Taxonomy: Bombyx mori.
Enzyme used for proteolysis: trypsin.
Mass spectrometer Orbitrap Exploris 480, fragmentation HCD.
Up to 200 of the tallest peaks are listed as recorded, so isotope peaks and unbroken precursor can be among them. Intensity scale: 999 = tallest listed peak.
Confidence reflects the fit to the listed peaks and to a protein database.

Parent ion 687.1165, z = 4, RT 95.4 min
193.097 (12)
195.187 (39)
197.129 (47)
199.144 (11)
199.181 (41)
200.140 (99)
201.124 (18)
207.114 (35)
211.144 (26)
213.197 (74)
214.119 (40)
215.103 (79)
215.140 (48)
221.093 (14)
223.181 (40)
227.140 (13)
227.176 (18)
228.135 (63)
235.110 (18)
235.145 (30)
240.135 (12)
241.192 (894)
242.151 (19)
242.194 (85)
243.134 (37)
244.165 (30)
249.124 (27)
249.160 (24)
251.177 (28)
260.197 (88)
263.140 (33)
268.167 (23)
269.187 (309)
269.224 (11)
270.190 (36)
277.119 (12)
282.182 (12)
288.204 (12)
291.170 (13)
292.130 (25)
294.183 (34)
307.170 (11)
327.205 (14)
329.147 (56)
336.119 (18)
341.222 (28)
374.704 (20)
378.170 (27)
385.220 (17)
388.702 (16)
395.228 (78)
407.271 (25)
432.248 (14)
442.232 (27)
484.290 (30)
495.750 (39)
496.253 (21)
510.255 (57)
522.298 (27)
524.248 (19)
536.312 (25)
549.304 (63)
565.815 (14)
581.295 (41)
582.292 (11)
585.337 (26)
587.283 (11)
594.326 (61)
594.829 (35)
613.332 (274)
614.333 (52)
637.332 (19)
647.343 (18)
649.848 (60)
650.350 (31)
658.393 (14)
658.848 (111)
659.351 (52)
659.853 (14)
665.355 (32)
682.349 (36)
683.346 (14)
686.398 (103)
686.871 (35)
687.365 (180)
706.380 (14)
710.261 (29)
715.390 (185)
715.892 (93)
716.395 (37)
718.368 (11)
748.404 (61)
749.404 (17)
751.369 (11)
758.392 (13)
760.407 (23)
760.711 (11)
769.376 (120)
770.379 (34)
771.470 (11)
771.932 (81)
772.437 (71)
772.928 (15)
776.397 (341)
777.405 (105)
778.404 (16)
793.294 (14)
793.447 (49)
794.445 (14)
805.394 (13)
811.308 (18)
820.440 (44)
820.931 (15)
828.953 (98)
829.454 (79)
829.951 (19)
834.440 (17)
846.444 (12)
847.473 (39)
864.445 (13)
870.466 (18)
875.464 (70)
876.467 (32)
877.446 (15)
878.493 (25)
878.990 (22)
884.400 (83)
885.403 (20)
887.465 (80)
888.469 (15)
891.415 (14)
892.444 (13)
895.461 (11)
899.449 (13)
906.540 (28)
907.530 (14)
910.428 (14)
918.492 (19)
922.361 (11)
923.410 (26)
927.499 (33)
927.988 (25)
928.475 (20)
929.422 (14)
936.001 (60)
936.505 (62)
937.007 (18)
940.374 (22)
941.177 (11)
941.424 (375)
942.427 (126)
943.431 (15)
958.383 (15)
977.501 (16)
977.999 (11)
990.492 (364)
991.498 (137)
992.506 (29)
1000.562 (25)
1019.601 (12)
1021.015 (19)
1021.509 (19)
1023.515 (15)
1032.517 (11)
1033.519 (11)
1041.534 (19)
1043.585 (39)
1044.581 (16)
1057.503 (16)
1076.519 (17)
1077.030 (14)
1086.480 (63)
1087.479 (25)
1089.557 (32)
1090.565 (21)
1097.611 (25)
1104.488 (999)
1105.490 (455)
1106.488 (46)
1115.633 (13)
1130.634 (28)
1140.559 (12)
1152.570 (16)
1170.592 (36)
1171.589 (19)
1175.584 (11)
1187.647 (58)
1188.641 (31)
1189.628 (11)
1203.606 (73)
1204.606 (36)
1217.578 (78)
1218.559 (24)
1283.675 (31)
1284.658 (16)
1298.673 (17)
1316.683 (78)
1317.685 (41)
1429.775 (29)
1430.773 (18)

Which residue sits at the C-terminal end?
The residue is lysine (K).

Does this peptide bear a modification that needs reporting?
No, none.

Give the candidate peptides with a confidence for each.
  IRDVEYVDVNLLEGSHLKEEFLK (prob. 99%)

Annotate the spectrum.
260.197 [y2], 307.170 [b5(2+)], 327.205 [int(VNL)], 329.147 [int(DVN)], 341.222 [int(NLL)], 378.170 [int(YVD)], 385.220 [b3], 388.702 [b6(2+)], 407.271 [y3], 442.232 [int(DVNL)], 484.290 [b4], 495.750 [b8(2+)], 496.253 [b8(2+) iso1], 522.298 [y8(2+)], 536.312 [y4], 565.815 [y9(2+)], 585.337 [a5], 594.326 [y10(2+)], 594.829 [y10(2+) iso1], 613.332 [b5], 614.333 [b5 iso1], 647.343 [y5-18], 649.848 [b11-18(2+)], 650.350 [b11-18(2+) iso1], 658.848 [b11(2+)], 659.351 [b11(2+) iso1], 659.853 [b11(2+) iso2], 665.355 [y5], 706.380 [b12-18(2+)], 715.390 [b12(2+)], 715.892 [b12(2+) iso1], 716.395 [b12(2+) iso2], 748.404 [a6], 749.404 [a6 iso1], 758.392 [b6-18], 771.932 [y13(2+)], 772.437 [y13(2+) iso1], 776.397 [b6], 777.405 [b6 iso1], 778.404 [b6 iso2], 793.447 [y6], 794.445 [y6 iso1], 820.440 [y14-17(2+)], 828.953 [y14(2+)], 829.454 [y14(2+) iso1], 829.951 [y14(2+) iso2], 847.473 [a7], 875.464 [b7], 876.467 [b7 iso1], 878.493 [y15(2+)], 878.990 [y15(2+) iso1], 906.540 [y7], 927.499 [y16-17(2+)], 936.001 [y16(2+)], 936.505 [y16(2+) iso1], 937.007 [y16(2+) iso2], 990.492 [b8], 991.498 [b8 iso1], 992.506 [b8 iso2], 1043.585 [y8], 1044.581 [y8 iso1], 1089.557 [b9], 1090.565 [b9 iso1], 1130.634 [y9], 1187.647 [y10], 1188.641 [y10 iso1], 1203.606 [b10], 1204.606 [b10 iso1], 1298.673 [b11-18], 1316.683 [b11], 1317.685 [b11 iso1], 1429.775 [b12], 1430.773 [b12 iso1]

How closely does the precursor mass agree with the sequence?
That is an error of -0.6 ppm, since the calculated m/z is 687.1169.

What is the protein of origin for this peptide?
Glutathione S-transferase 11 (100141444, B0LKP4), residues 26 to 48.

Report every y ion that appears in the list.
y2, y3, y4, y5, y6, y7, y8, y9, y10, y13, y14, y15 and y16.

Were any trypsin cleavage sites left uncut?
The enzyme failed to cut after R2 and K18, giving a count of 2.